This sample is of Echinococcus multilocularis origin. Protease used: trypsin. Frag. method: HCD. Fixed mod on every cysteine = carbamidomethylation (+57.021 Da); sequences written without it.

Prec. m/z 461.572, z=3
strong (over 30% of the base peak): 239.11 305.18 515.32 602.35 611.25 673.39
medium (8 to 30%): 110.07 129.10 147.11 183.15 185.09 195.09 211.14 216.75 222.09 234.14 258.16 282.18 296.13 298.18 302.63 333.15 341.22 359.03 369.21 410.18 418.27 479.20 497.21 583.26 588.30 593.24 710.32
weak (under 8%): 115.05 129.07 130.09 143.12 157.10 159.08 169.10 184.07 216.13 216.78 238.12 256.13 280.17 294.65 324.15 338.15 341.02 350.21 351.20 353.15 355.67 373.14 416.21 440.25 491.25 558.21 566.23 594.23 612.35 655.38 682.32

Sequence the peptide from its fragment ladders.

In neutral form, the 3+ precursor at m/z 461.572 has a mass of 1381.694 Da.

y series, reading in from the C-terminus, initial value water plus a proton (19.018):
y1 147.11: +128.09 = K
y2 234.14: +87.03 = S
y3 305.18: +71.04 = A
y4 418.27: +113.09 = L/I
y5 515.32: +97.05 = P
y6 602.35: +87.03 = S
y7 673.39: +71.04 = A
Taking the last y ion from MH+ leaves 709.31 = a gap, not read here

b-ion series, N-terminus onward, starting at 1.007 (a proton):
b2 239.11: +238.10 = maybe H + T; order not shown
b3 296.13: +57.02 = G
b4 353.15: +57.02 = G
b5 410.18: +57.03 = G
b6 497.21: +87.03 = S
b7 611.25: +114.04 = N
b8 710.32: +99.07 = V

Together the steps give (238.10 Da)GGGSNVASPLASK, with each open stretch written as its mass. Each L may be isoleucine.

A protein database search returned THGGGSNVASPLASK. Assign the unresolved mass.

- TH: calculated 238.107, observed 238.10
Its calculated mass is 1381.695 Da, and the precursor gives 1381.694.

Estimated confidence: 0.99
Ions assigned:
147.11,y1 +K
234.14,y2 +S
305.18,y3 +A
418.27,y4 +L
515.32,y5 +P
258.16,y5 2+
602.35,y6 +S
673.39,y7 +A
239.11,b2 +TH
296.13,b3 +G
353.15,b4 +G
410.18,b5 +G
497.21,b6 +S
611.25,b7 +N
710.32,b8 +V
355.67,b8 2+
129.10,y1-H2O
130.09,y1-NH3
216.13,y2-H2O
655.38,y7-H2O
479.20,b6-H2O
593.24,b7-H2O
583.26,a7
115.05,internal GG
157.10,internal SP-CO
159.08,internal AS
183.15,internal PL-CO
185.09,internal SP
195.09,internal HG
211.14,internal PL
238.12,internal ASP-H2O
256.13,internal ASP
280.17,internal SPL-H2O
282.18,internal PLA
298.18,internal SPL
369.21,internal ASPL
110.07,H immonium